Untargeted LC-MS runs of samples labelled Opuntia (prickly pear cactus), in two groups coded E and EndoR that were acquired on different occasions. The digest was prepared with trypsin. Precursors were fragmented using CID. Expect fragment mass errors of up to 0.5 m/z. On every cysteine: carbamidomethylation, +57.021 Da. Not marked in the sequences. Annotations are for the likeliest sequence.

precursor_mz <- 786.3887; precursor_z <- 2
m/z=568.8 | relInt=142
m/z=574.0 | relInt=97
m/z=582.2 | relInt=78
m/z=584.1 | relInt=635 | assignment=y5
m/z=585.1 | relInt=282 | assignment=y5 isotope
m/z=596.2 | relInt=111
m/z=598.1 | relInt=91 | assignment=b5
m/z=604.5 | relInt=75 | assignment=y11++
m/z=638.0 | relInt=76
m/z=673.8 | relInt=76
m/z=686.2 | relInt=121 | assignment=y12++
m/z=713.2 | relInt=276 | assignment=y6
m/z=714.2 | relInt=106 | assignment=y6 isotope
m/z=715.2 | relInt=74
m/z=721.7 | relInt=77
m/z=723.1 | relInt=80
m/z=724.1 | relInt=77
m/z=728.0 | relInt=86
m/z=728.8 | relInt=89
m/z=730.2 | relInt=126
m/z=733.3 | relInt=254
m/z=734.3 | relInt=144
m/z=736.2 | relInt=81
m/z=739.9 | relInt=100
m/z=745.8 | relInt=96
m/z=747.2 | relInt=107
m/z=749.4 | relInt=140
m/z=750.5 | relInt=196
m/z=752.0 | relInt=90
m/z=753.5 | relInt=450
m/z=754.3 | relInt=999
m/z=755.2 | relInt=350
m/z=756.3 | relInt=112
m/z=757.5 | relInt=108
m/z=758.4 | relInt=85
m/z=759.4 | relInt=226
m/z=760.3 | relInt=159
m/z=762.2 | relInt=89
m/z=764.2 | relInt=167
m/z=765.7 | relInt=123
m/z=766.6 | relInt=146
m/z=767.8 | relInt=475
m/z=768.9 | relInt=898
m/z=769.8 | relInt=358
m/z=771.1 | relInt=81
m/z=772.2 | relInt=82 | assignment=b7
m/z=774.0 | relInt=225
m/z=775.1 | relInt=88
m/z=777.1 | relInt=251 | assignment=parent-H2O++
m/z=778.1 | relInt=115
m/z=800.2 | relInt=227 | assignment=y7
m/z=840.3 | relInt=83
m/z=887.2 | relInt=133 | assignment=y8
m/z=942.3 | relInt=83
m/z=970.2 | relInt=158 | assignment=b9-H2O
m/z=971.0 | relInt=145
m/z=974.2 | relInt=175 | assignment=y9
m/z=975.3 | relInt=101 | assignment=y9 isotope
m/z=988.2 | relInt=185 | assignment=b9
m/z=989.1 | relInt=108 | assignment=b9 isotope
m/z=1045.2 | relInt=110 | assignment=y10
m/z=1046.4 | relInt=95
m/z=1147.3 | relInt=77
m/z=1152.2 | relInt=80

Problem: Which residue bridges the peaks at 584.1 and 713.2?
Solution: The gap is 129.1, which matches glutamate (E), residue mass 129.0.

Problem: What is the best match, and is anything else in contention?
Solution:
1. ISYYASSSEPAQIR | 99%